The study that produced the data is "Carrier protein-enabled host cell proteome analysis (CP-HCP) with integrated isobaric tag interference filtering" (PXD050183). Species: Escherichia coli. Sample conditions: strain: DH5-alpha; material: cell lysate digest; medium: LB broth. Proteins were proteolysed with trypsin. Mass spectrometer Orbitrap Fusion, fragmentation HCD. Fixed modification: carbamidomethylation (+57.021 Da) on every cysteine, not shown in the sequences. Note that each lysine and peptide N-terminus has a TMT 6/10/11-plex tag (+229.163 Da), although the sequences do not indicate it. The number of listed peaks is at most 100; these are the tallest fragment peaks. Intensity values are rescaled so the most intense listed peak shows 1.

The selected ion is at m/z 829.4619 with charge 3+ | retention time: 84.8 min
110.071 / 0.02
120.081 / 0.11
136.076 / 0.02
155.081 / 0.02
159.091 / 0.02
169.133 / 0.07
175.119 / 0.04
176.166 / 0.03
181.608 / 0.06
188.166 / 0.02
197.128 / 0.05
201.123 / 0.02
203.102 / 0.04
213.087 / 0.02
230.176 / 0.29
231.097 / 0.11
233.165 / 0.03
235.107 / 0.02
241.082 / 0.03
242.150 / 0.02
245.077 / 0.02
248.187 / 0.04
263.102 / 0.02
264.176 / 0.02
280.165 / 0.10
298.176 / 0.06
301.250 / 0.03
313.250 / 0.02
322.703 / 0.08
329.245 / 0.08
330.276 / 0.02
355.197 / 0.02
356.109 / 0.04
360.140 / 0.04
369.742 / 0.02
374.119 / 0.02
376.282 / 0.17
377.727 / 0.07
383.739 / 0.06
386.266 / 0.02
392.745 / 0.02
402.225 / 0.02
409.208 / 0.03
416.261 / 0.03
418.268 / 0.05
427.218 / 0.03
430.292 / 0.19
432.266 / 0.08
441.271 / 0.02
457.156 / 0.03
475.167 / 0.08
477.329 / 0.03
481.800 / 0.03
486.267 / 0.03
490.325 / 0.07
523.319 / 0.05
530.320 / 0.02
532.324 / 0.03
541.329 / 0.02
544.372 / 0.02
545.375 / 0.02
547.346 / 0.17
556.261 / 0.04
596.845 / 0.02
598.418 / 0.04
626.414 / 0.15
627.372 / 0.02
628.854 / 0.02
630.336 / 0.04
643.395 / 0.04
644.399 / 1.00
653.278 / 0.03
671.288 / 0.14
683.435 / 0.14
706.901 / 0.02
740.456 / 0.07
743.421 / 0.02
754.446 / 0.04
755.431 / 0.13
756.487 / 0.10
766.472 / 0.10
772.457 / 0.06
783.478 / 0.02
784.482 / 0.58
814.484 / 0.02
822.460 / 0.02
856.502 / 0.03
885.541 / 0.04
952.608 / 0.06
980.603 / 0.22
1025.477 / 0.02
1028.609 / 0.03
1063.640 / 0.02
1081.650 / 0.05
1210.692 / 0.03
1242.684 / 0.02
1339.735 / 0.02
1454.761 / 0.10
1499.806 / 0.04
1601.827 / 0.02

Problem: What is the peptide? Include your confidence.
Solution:
#1 VTPVGTPVTEEDFLQPGNK (confidence 0.99)

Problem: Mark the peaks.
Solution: 644.399 y4 | 784.482 b6 | 980.603 b8 | 430.292 b2 | 547.346 y3 | 376.282 y1 | 626.414 b4 | 683.435 b5 | 755.431 y5-17 | 120.081 imm F | 231.097 internal-TE | 280.165 internal-TPV-18 | 756.487 a6 | 766.472 b6-18 | 1454.761 b12 | 322.703 y4(2+) | 329.245 b1 | 490.325 y2 | 169.133 internal-PV-28 | 298.176 internal-TPV | 772.457 y5 | 952.608 a8 | 1081.650 b9 | 197.128 internal-PV | 598.418 a4 | 356.109 internal-EED-18 | 885.541 y6 | 203.102 internal-TE-28 | 630.336 y9-17(2+) | 1210.692 b10 | 301.250 a1 | 245.077 internal-ED | 627.372 y4-17 | 235.107 internal-DF-28 | 263.102 internal-DF | 213.087 internal-TE-18 | 242.150 internal-LQ | 155.081 internal-PG | 1601.827 b13 | 374.119 internal-EED | 1339.735 b11 | 201.123 internal-VT | 1063.640 b9-18 | 530.320 y3-17